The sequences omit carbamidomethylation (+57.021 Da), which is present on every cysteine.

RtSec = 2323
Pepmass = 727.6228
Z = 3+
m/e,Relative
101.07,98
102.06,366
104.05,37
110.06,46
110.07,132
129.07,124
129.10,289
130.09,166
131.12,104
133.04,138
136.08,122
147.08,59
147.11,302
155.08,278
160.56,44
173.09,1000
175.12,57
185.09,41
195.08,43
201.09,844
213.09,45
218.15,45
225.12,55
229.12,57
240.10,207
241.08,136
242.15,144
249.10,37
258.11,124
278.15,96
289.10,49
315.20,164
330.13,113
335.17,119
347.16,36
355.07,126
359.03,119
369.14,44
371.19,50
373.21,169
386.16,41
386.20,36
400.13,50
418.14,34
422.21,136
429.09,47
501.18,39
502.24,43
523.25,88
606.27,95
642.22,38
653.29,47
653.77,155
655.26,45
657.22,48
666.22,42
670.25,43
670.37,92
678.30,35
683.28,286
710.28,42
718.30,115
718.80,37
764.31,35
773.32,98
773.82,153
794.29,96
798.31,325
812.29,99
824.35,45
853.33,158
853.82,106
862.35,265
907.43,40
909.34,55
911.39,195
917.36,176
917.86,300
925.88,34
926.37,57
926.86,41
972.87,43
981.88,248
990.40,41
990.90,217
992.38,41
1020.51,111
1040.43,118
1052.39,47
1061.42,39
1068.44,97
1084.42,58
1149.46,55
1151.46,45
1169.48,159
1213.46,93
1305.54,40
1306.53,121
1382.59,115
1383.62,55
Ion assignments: 147.11 [y1 +K] | 278.15 [y2 +M] | 335.17 [y3 +G] | 422.21 [y4 +S] | 523.25 [y5 +T] | 683.28 [y6 +C] | 798.31 [y7 +D] | 911.39 [y8 +L] | 1040.43 [y9 +E] | 1169.48 [y10 +Q[Deamidated]] | 1306.53 [y11 +H] | 653.77 [y11(2+)] | 718.30 [y12(2+) +E] | 862.35 [y14(2+) +CQ] | 926.37 [y15(2+) +Q] | 990.90 [y16(2+) +E] | 201.09 [b2 +AE] | 330.13 [b3 +E] | 129.10 [y1-H2O] | 130.09 [y1-NH3] | 1151.46 [y10-H2O] | 773.32 [y13-H2O(2+)] | 773.82 [y13-NH3(2+)] | 853.33 [y14-H2O(2+)] | 853.82 [y14-NH3(2+)] | 917.36 [y15-H2O(2+)] | 917.86 [y15-NH3(2+)] | 981.88 [y16-H2O(2+)] | 173.09 [a2] | 229.12 [int(LD)] | 240.10 [int(EQ-H2O)] | 258.11 [int(EQ)] | 289.10 [int(QC)] | 400.13 [int(EQC-H2O)] | 418.14 [int(EQC)] | 101.07 [imm Q] | 102.06 [imm E] | 104.05 [imm M] | 110.07 [imm H] | 133.04 [imm C(cam)]
Assignment: AEEQCQEHQ[Deamidated]ELDCTSGMK
ID confidence: 98%
Modified residues: deamidation on Q9
Molecular formula: C84H133N25O37S3
Calculated mass: 2179.8456 Da
Bond coverage: 15 of 17
Organism: Homo sapiens
Measured neutral mass: 2179.847 Da

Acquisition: The sample material stems from Homo sapiens. The protease here was trypsin. Ion dissociation was performed by HCD.